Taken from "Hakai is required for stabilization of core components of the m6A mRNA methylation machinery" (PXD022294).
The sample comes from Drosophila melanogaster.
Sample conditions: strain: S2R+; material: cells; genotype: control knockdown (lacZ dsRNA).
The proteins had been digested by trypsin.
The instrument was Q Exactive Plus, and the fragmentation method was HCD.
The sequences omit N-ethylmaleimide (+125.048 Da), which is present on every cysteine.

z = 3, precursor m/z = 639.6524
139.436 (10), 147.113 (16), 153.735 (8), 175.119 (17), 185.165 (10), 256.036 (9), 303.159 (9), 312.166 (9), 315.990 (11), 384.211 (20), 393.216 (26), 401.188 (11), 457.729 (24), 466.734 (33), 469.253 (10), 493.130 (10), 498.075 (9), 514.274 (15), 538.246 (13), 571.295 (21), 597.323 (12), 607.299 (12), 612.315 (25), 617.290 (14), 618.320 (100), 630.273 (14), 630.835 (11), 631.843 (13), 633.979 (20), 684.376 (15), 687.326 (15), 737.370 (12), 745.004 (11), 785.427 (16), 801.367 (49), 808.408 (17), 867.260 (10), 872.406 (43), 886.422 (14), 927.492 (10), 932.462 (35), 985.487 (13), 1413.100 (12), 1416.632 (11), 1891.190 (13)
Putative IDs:
  RTQQGITM[Oxidation]IANAM[Oxidation]HGQK - 0.99
Monoisotopic mass: 1915.9357 Da; Precursor mass error: -0.1 ppm; Taxon: Drosophila melanogaster; Neutral mass: 1915.935 Da; Order not fixed by the main ion series: R1-Q4, A12-M13, H14-Q16
Peak identities: [(618.32, "precursor-CH4SO+++"), (801.37, "y7"), (872.41, "y8"), (932.46, "b8"), (466.73, "b8++"), (393.22, "b7++"), (457.73, "b8-H2O++"), (571.30, "b5"), (633.98, "precursor-NH3+++"), (384.21, "b7-H2O++"), (808.41, "y8-CH4SO"), (147.11, "y1"), (785.43, "b7"), (514.27, "b4"), (684.38, "b6"), (687.33, "y6"), (617.29, "y11++"), (985.49, "y9"), (737.37, "y7-CH4SO"), (607.30, "b11-NH3++"), (401.19, "y7++"), (469.25, "y4")]